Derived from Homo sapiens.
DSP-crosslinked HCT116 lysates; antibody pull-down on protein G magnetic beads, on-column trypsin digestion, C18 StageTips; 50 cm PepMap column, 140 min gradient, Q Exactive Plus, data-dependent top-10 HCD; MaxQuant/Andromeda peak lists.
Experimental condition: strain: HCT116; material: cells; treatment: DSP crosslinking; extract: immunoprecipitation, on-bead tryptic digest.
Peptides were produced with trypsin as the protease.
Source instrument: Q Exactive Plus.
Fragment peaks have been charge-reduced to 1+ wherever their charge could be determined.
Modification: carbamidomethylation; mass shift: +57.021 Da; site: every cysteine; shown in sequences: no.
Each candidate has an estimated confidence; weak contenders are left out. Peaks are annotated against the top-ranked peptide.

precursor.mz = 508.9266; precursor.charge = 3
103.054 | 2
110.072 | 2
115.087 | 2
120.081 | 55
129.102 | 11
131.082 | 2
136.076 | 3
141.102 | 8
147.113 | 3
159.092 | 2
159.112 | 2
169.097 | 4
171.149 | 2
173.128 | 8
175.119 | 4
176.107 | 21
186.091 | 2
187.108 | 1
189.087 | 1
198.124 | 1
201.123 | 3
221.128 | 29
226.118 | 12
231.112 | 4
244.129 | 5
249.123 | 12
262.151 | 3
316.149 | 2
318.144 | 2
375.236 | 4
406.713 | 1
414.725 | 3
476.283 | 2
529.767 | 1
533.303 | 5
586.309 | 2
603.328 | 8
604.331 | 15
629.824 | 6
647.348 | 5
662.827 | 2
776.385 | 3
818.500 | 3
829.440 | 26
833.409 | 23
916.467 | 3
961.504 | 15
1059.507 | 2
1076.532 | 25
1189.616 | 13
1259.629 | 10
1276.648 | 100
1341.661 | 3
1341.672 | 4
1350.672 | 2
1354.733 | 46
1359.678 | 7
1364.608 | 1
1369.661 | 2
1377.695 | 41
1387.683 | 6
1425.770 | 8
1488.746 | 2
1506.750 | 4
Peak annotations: {"y1 +R": 175.119, "y2 +S": 262.151, "y3 +L": 375.236, "y4 +T": 476.283, "y5 +G": 533.303, "y6 +N": 647.348, "y7 +E": 776.385, "y8 +G": 833.409, "y9 +K": 961.504, "y10 +D": 1076.532, "y11 +L": 1189.616, "y12 +S": 1276.648, "y13 +T": 1377.695, "b2 +FT": 249.123, "y10-NH3": 1059.507, "y10-H2O++": 529.767, "y11-H2O++": 586.309, "y12-NH3": 1259.629, "y12-H2O++": 629.824, "y13-H2O": 1359.678, "b2-H2O": 231.112, "b3-H2O": 318.144, "a2": 221.128, "internal-SL-CO": 173.128, "internal-TS": 189.087, "internal-SL": 201.123, "internal-DK": 244.129, "internal-SLD": 316.149, "Imm-F": 120.081}
Likeliest peptide: FTSLDKGENGTLSR (99%)
Modified residues: none
Chemical formula: C64H105N19O24
Theoretical neutral mass: 1523.7580 Da
Intensity explained: 64%
Bonds covered: 13 of 13
Protein match: Calcineurin B homologous protein 1 (CHP1, Q99653)
Residues: 35-48
Observed mass: 1523.758 Da
Stretches of unproven order: none